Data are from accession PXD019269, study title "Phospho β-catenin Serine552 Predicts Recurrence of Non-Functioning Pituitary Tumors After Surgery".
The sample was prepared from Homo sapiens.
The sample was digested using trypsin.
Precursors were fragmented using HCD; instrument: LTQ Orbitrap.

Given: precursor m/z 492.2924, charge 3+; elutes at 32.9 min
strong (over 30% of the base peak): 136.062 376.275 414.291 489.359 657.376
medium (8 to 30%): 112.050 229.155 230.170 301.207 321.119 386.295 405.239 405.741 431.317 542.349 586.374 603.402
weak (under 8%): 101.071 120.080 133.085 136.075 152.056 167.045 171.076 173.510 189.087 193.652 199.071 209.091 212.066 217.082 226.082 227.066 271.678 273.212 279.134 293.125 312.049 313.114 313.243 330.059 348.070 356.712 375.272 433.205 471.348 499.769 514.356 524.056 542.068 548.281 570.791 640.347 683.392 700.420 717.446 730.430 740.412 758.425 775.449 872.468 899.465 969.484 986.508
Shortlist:
#1 (tmt)-AIQDTNNLK(tmt)	secure
Elemental formula: C58[13C]8H113N15[15N]2O20 | Error: -0.2 ppm | Cleavages seen: 8 of 8 | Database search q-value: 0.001 | Protein's organism: Homo sapiens | Measured neutral mass: 1473.855 Da
Assigned peaks: 101.07 -> immonium Q | 189.09 -> int DT-CO | 199.07 -> int DT-H2O | 217.08 -> int DT | 230.17 -> cleaved tag | 273.21 -> a1 | 301.21 -> b1 | 376.28 -> y1 | 386.30 -> a2 | 414.29 -> b2 | 471.35 -> y2-H2O | 489.36 -> y2 | 514.36 -> a3 | 542.35 -> b3 | 586.37 -> y3-NH3 | 603.40 -> y3 | 640.35 -> b4-NH3 | 657.38 -> b4 | 700.42 -> y4-NH3 | 717.45 -> y4 | 730.43 -> a5 | 740.41 -> b5-H2O | 758.43 -> b5 | 872.47 -> b6 | 969.48 -> b7-NH3 | 986.51 -> b7